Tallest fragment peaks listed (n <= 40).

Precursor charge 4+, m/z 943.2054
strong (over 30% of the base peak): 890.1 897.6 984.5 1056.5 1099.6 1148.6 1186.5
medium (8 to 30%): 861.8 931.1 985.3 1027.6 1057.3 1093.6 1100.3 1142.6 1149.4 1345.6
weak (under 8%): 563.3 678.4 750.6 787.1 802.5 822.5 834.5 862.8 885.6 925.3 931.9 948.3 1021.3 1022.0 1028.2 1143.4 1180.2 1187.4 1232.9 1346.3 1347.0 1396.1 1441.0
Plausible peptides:
1. TLIFESEC(cam)TPQSQFSIHASSNVNKQEEN(deam)GVFIK, likely, 80%
Precursor neutral mass: 3768.792 Da
Fragment ions:
y5+ 563.3
y6+ 678.4
y20+++ 750.6
y24+++ 897.6
y25+++ 931.1
y26+++ 984.5
y27+++ 1027.6
y28+++ 1056.5
y29-H2O+++ or y29-NH3+++ 1093.6
y29+++ 1099.6
y30-H2O+++ or y30-NH3+++ 1142.6
y30+++ 1148.6
y24++ 1345.6

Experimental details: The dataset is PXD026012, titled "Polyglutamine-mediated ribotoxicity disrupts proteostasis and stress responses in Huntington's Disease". The study covers Homo sapiens and Mus musculus. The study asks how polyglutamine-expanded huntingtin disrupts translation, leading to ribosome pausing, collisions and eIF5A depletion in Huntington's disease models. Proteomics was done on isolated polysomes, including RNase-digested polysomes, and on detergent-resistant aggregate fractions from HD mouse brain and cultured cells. The sample: method: CID, ion trap MS/MS peak list (MaxQuant). Protein digestion was performed with trypsin. Low-resolution MS/MS; allow 0.5 m/z on fragment masses.